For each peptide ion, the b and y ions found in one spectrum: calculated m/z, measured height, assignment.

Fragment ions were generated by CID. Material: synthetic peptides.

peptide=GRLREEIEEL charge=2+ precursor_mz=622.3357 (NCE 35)
214.130 4 b2
261.145 2 y2
306.682 9 b5(2+)
327.214 2 b3
371.204 41 b6(2+)
390.187 1 y3
427.746 12 b7(2+)
483.315 29 b4
492.267 88 b8(2+)
503.271 1 y4
556.788 100 b9(2+)
593.825 3 y9(2+)
612.358 5 b5
632.314 1 y5
741.400 2 b6
761.356 1 y6
854.484 2 b7
917.457 4 y7
983.527 2 b8
1030.542 11 y8
1112.569 1 b9

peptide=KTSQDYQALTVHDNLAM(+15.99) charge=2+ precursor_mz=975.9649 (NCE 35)
317.182 1 b3
350.174 2 y3
445.241 1 b4
458.713 1 y8(2+)
464.217 4 y4
515.255 1 y9(2+)
518.259 1 b9(2+)
560.267 17 b5
579.244 5 y5
618.317 1 b11(2+)
686.846 4 b12(2+)
696.335 1 y12(2+)
716.303 44 y6
723.331 8 b6
744.360 7 b13(2+)
801.381 18 b14(2+)
815.372 18 y7
851.389 12 b7
857.923 53 b15(2+)
861.394 5 y15(2+)
893.442 100 b16(2+)
911.917 2 y16(2+)
916.419 35 y8
922.427 14 b8
1029.503 12 y9
1035.510 32 b9
1100.541 17 y10
1136.558 14 b10
1228.599 5 y11
1235.627 33 b11
1372.686 13 b12
1391.662 20 y12
1487.713 11 b13
1506.689 4 y13
1601.755 2 b14
1634.748 1 y14
1714.839 1 b15
1721.780 2 y15
1785.877 1 b16
1822.828 1 y16

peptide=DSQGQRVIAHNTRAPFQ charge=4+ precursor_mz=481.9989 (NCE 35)
147.076 8 y1
203.066 18 b2
294.145 2 y2
309.672 1 y5(2+)
331.125 4 b3
336.657 4 b6(2+)
347.846 1 y9(3+)
360.195 2 y6(2+)
364.856 3 b10(3+)
385.540 2 y10(3+)
386.191 6 b7(2+)
388.146 4 b4
391.198 4 y3
417.217 8 y7(2+)
418.563 3 y11(3+)
436.553 5 b12(3+)
442.733 6 b8(2+)
462.235 38 y4
470.597 36 y12(3+)
478.251 1 b9(2+)
485.746 1 y8(2+)
488.587 2 b13(3+)
512.266 6 b14(3+)
513.283 30 y13(3+)
521.265 25 y9(2+)
532.290 9 y14(3+)
544.617 7 b15(3+)
546.781 9 b10(2+)
577.807 24 y10(2+)
593.640 100 b16(3+)
603.987 30 y16(3+)
618.336 7 y5
627.341 17 y11(2+)
654.326 4 b12(2+)
672.306 2 b6
705.392 1 y12(2+)
719.383 4 y6
732.377 1 b13(2+)
767.895 1 b14(2+)
769.421 1 y13(2+)
771.374 1 b7
816.422 1 b15(2+)
833.426 3 y7
861.961 1 y15(2+)
884.458 1 b8
955.496 1 b9
970.485 1 y8
1154.607 1 y10

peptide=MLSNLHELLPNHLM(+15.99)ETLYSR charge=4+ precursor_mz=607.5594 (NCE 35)
175.119 1 y1
213.111 1 y3(2+)
245.132 7 b2
262.151 1 y2
320.177 1 y5(2+)
332.164 1 b3
348.679 2 b6(2+)
389.194 1 y9(3+)
413.200 2 b7(2+)
425.214 3 y3
427.208 1 y10(3+)
446.207 1 b4
458.216 1 y7(2+)
459.559 2 y11(3+)
467.243 1 b12(3+)
469.742 1 b8(2+)
497.254 1 y12(3+)
504.938 2 b13(3+)
514.758 4 y8(2+)
526.284 5 b9(2+)
534.948 1 y13(3+)
538.298 2 y4
583.287 3 y9(2+)
596.964 3 b15(3+)
623.649 3 y15(3+)
630.646 2 b16(3+)
631.832 1 b11(2+)
639.346 1 y5
640.309 1 y10(2+)
661.344 3 y16(3+)
668.341 1 b17(3+)
688.835 21 y11(2+)
696.350 1 b6
699.358 5 y17(3+)
700.361 2 b12(2+)
722.696 7 b18(3+)
728.369 1 y18(3+)
745.377 7 y12(2+)
751.706 1 b19(3+)
756.903 1 b13(2+)
766.063 100 y19(3+)
768.389 3 y6
801.919 4 y13(2+)
825.392 1 b7
830.421 1 b14(2+)
866.440 5 y14(2+)
915.424 2 y7
938.476 2 b8
945.466 1 b16(2+)
1028.508 1 y8
1048.533 1 y17(2+)
1051.560 1 b9
1376.663 1 y11

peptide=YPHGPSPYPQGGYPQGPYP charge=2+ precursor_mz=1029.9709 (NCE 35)
376.187 2 y3
398.182 1 b3
433.208 4 y4
455.204 1 b4
552.257 1 b5
561.267 1 y5
591.272 1 b11(2+)
639.289 4 b6
658.320 33 y6
701.315 1 b13(2+)
736.341 1 b7
749.841 1 b14(2+)
813.870 5 b15(2+)
821.383 4 y7
842.381 4 b16(2+)
878.404 1 y8
890.908 9 b17(2+)
899.405 17 b8
935.426 3 y9
948.439 1 y18(2+)
972.439 100 b18(2+)
996.457 1 b9
1063.484 1 y10
1124.516 6 b10
1160.537 15 y11
1181.537 3 b11
1238.559 5 b12
1323.600 1 y12
1401.622 49 b13
1420.653 3 y13
1498.675 1 b14
1507.685 1 y14
1604.738 1 y15
1626.734 10 b15
1661.759 2 y16
1683.755 5 b16
1780.808 1 b17
1798.818 1 y17
1943.871 1 b18

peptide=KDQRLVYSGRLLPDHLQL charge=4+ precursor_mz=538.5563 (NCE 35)
244.129 6 b2
247.485 1 b6(3+)
260.160 7 y2
264.648 1 b4(2+)
313.169 1 y5(2+)
321.190 1 b5(2+)
330.850 1 b8(3+)
349.858 1 b9(3+)
368.889 1 y9(3+)
370.724 3 b6(2+)
372.188 1 b3
373.245 4 y3
387.896 1 y10(3+)
401.891 2 b10(3+)
416.907 1 y11(3+)
418.237 1 y7(2+)
439.586 1 b11(3+)
474.779 1 y8(2+)
477.281 2 b12(3+)
495.772 2 b8(2+)
504.284 1 y13(3+)
509.632 2 b13(3+)
510.303 19 y4
524.283 3 b9(2+)
528.289 1 b4
547.974 9 b14(3+)
552.830 1 y9(2+)
581.341 2 y10(2+)
593.660 100 b15(3+)
594.012 100 y15(3+)
602.333 1 b10(2+)
624.857 4 y11(2+)
625.330 4 y5
631.355 24 b16(3+)
636.699 81 y16(3+)
641.373 3 b5
658.875 1 b11(2+)
674.041 31 b17(3+)
675.041 60 y17(3+)
706.388 9 y12(2+)
715.417 4 b12(2+)
722.383 3 y6
755.922 1 y13(2+)
763.944 1 b13(2+)
821.457 27 b14(2+)
835.467 1 y7
889.987 17 b15(2+)
890.515 17 y15(2+)
903.505 1 b7
946.529 1 b16(2+)
948.551 1 y8
990.537 1 b8
1012.058 1 y17(2+)

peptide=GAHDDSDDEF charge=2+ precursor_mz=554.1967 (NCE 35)
166.086 13 y1
266.125 1 b3
292.109 1 b6(2+)
295.129 2 y2
381.152 1 b4
407.136 4 b8(2+)
410.156 2 y3
471.657 48 b9(2+)
490.167 1 y8(2+)
496.179 2 b5
525.183 1 y4
583.211 1 b6
612.215 1 y5
698.238 7 b7
727.242 1 y6
813.265 16 b8
842.269 1 y7
942.307 100 b9
979.328 1 y8

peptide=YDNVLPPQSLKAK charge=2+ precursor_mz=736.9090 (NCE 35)
218.150 1 y2
279.098 1 b2
346.245 1 y3
386.240 1 y7(2+)
393.140 5 b3
434.766 2 y8(2+)
459.329 1 y4
491.308 2 y9(2+)
492.209 11 b4
540.842 1 y10(2+)
546.361 1 y5
597.864 13 y11(2+)
605.293 17 b5
628.338 1 b11(2+)
655.377 1 y12(2+)
663.856 1 b12(2+)
674.420 1 y6
702.346 1 b6
771.472 3 y7
799.398 1 b7
868.525 100 y8
927.457 1 b8
981.609 21 y9
1014.489 1 b9
1080.678 1 y10
1127.573 1 b10
1194.720 1 y11
1255.668 1 b11
1309.747 1 y12
1326.705 1 b12